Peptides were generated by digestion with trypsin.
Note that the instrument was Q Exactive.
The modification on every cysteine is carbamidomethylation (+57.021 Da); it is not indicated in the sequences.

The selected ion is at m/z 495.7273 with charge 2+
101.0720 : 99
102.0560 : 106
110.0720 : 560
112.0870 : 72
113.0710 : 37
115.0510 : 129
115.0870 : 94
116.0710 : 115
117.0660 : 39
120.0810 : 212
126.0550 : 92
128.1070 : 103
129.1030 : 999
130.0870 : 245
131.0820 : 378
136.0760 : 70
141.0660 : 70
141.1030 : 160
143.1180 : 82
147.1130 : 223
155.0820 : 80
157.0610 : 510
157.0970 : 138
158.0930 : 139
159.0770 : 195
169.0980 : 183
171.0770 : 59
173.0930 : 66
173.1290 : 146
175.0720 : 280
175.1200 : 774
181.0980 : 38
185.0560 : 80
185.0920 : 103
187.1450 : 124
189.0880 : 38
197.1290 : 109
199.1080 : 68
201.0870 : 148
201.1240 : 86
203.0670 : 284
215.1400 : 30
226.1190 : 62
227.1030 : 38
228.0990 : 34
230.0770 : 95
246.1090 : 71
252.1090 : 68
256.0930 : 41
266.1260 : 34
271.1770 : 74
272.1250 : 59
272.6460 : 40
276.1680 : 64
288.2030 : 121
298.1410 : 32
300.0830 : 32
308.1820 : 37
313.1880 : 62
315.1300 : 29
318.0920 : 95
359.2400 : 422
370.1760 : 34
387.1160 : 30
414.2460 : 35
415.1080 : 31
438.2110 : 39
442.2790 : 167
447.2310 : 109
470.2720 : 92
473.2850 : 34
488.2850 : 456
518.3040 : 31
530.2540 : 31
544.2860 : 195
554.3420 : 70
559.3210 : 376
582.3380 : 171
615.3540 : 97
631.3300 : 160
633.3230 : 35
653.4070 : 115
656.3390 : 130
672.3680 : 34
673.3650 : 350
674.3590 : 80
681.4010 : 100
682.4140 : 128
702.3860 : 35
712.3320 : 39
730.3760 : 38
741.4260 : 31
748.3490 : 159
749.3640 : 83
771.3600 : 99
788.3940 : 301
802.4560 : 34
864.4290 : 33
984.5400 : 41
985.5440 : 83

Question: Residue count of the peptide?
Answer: 9 amino acid residues.

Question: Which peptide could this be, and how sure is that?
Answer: SDDNAEALR
Confidence: 99%

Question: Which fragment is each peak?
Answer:
- 175.1200: y1
- 288.2030: y2
- 359.2400: y3
- 488.2850: y4
- 559.3210: y5
- 673.3650: y6
- 788.3940: y7
- 203.0670: b2
- 318.0920: b3
- 158.0930: y1-NH3
- 271.1770: y2-NH3
- 470.2720: y4-H2O
- 656.3390: y6-NH3
- 771.3600: y7-NH3
- 185.0560: b2-H2O
- 300.0830: b3-H2O
- 415.1080: b4-NH3
- 175.0720: a2
- 272.1250: internal-AEA
- 315.1300: internal-NAE
- 102.0560: immonium E
- 112.0870: immonium R-NH3

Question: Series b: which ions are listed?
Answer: b2 and b3.